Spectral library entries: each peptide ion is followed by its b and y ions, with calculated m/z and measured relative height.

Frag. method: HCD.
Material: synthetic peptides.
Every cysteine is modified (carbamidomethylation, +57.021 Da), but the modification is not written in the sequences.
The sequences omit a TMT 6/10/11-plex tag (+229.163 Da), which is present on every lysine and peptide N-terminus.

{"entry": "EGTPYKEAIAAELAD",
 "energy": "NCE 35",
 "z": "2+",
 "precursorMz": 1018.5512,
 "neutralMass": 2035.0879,
 "mz": [205.082, 318.166, 359.213, 416.234, 517.282, 632.353, 667.871, 724.414, 759.932, 777.398, 795.451, 859.972, 916.514, 952.032, 1134.656, 1259.704, 1263.698, 1334.736, 1447.820, 1518.857, 1519.821],
 "RelativeIntensity": [40, 10, 140, 60, 220, 350, 709, 709, 719, 30, 559, 999, 210, 80, 20, 10, 40, 40, 20, 10, 40],
 "label": ["y(2)", "y(3)", "b(1)", "b(2)", "b(3)", "b(7)(2+)", "b(8)(2+)", "b(9)(2+)", "b(10)(2+)", "b(5)", "b(11)(2+)", "b(12)(2+)", "b(13)(2+)", "b(14)(2+)", "b(6)", "y(10)", "b(7)", "b(8)", "b(9)", "b(10)", "y(12)"]}

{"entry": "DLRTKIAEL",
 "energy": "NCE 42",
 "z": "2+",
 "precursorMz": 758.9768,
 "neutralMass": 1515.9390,
 "mz": [132.102, 345.197, 458.281, 530.340, 536.848, 586.882, 593.390, 614.382, 628.908, 693.429, 715.430, 802.524, 903.571, 1059.672, 1172.756],
 "RelativeIntensity": [20, 300, 60, 490, 110, 999, 90, 60, 50, 180, 80, 40, 120, 60, 180],
 "label": ["y(1)", "b(1)", "b(2)", "y(7)(2+)", "b(5)(2+)", "y(8)(2+)", "b(6)(2+)", "b(3)", "b(7)(2+)", "b(8)(2+)", "b(4)", "y(5)", "y(6)", "y(7)", "y(8)"]}

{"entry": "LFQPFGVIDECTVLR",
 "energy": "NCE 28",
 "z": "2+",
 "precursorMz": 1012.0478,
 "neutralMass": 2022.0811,
 "mz": [175.119, 288.203, 343.254, 387.271, 488.319, 490.323, 618.381, 648.350, 703.361, 715.434, 777.392, 862.502, 892.419, 919.524, 1005.503, 1018.592, 1104.572, 1131.676, 1161.593, 1246.703, 1308.662, 1375.746, 1405.714, 1680.841, 1848.977],
 "RelativeIntensity": [150, 30, 470, 30, 20, 370, 999, 110, 40, 20, 430, 90, 60, 50, 120, 120, 30, 50, 70, 210, 30, 50, 440, 80, 20],
 "label": ["y(1)", "y(2)", "b(1)", "y(3)", "y(4)", "b(2)", "b(3)", "y(5)", "y(12)(2+)", "b(4)", "y(6)", "b(5)", "y(7)", "b(6)", "y(8)", "b(7)", "y(9)", "b(8)", "y(10)", "b(9)", "y(11)", "b(10)", "y(12)", "y(14)", "b(14)"]}

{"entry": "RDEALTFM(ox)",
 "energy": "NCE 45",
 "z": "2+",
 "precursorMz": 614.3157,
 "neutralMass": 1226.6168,
 "mz": [166.053, 313.122, 351.193, 386.271, 407.735, 458.258, 501.298, 531.793, 630.341, 701.378, 814.462, 915.510],
 "RelativeIntensity": [999, 237, 700, 237, 437, 237, 337, 50, 362, 400, 212, 62],
 "label": ["y(1)", "y(2)", "b(4)(2+)", "b(1)", "b(5)(2+)", "b(6)(2+)", "b(2)", "b(7)(2+)", "b(3)", "b(4)", "b(5)", "b(6)"]}

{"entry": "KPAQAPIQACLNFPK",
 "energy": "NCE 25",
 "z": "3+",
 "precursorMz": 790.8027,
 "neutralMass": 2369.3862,
 "mz": [294.218, 376.276, 442.292, 473.328, 477.810, 504.281, 526.337, 582.879, 587.428, 603.829, 620.397, 646.908, 682.427, 708.897, 734.440, 744.416, 762.442, 818.984, 847.524, 876.006, 883.577, 892.490, 949.540, 954.614, 1007.555, 1078.592, 1164.750, 1206.650, 1292.809, 1319.734, 1363.846, 1416.787],
 "RelativeIntensity": [24, 71, 95, 999, 357, 48, 95, 357, 143, 48, 309, 642, 523, 190, 476, 48, 500, 476, 214, 619, 71, 48, 714, 238, 285, 262, 119, 143, 48, 24, 48, 71],
 "label": ["b(1)(2+)", "y(1)", "b(4)(2+)", "y(2)", "b(5)(2+)", "y(6)(2+)", "b(6)(2+)", "b(7)(2+)", "b(1)", "y(8)(2+)", "y(3)", "b(8)(2+)", "b(9)(2+)", "y(10)(2+)", "y(4)", "y(11)(2+)", "b(10)(2+)", "b(11)(2+)", "y(5)", "b(12)(2+)", "b(4)", "y(14)(2+)", "b(13)(2+)", "b(5)", "y(6)", "y(7)", "b(7)", "y(8)", "b(8)", "y(9)", "b(9)", "y(10)"]}

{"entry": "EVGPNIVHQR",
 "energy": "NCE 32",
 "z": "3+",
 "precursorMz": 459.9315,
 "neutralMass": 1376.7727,
 "mz": [175.119, 220.622, 270.156, 303.178, 326.698, 359.213, 432.246, 440.236, 458.281, 460.757, 515.303, 538.309, 539.305, 602.338, 612.355, 652.389, 726.398, 766.432, 839.482, 920.506, 938.551],
 "RelativeIntensity": [160, 210, 110, 170, 30, 150, 30, 849, 230, 30, 999, 10, 669, 10, 20, 140, 799, 110, 170, 10, 30],
 "label": ["y(1)", "y(3)(2+)", "y(4)(2+)", "y(2)", "y(5)(2+)", "b(1)", "y(7)(2+)", "y(3)", "b(2)", "y(8)(2+)", "b(3)", "b(8)(2+)", "y(4)", "b(9)(2+)", "b(4)", "y(5)", "b(5)", "y(6)", "b(6)", "y(8)", "b(7)"]}

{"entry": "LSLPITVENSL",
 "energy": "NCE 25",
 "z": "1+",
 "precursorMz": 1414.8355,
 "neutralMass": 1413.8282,
 "mz": [343.254, 430.286, 543.370, 640.423, 662.336, 753.507, 854.555, 872.472, 953.623, 985.556, 1072.589, 1082.666, 1196.709, 1283.741],
 "RelativeIntensity": [170, 260, 999, 80, 60, 559, 500, 559, 699, 90, 90, 609, 350, 310],
 "label": ["b(1)", "b(2)", "b(3)", "b(4)", "y(6)", "b(5)", "b(6)", "y(8)", "b(7)", "y(9)", "y(10)", "b(8)", "b(9)", "b(10)"]}

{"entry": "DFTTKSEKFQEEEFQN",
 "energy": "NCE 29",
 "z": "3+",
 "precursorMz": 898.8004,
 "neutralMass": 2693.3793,
 "mz": [133.061, 261.119, 345.197, 408.188, 492.266, 526.313, 569.829, 593.313, 634.350, 694.361, 812.979, 886.513, 950.543, 1001.020, 1015.064, 1079.585, 1144.107, 1175.602, 1217.641, 1267.693, 1427.700],
 "RelativeIntensity": [86, 285, 999, 57, 114, 257, 143, 171, 599, 57, 285, 228, 228, 257, 228, 371, 571, 86, 200, 86, 57],
 "label": ["y(1)", "y(2)", "b(1)", "y(3)", "b(2)", "b(5)(2+)", "b(6)(2+)", "b(3)", "b(7)(2+)", "b(4)", "b(8)(2+)", "b(9)(2+)", "b(10)(2+)", "y(12)(2+)", "b(11)(2+)", "b(12)(2+)", "b(13)(2+)", "y(15)(2+)", "b(14)(2+)", "b(7)", "y(9)"]}

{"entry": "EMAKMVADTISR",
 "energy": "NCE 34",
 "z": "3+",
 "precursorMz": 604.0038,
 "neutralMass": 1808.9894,
 "mz": [175.119, 262.151, 359.213, 375.235, 459.778, 476.283, 490.253, 525.298, 561.290, 574.832, 591.310, 610.351, 625.360, 660.879, 662.347, 667.864, 718.388, 726.399, 761.415, 774.930, 818.446, 892.456],
 "RelativeIntensity": [454, 61, 272, 30, 272, 818, 121, 272, 61, 242, 61, 151, 30, 91, 151, 999, 333, 182, 182, 61, 182, 151],
 "label": ["y(1)", "y(2)", "b(1)", "y(3)", "b(4)(2+)", "y(4)", "b(2)", "b(5)(2+)", "b(3)", "b(6)(2+)", "y(5)", "b(7)(2+)", "y(9)(2+)", "y(10)(2+)", "y(6)", "b(8)(2+)", "b(9)(2+)", "y(11)(2+)", "y(7)", "b(10)(2+)", "b(11)(2+)", "y(8)"]}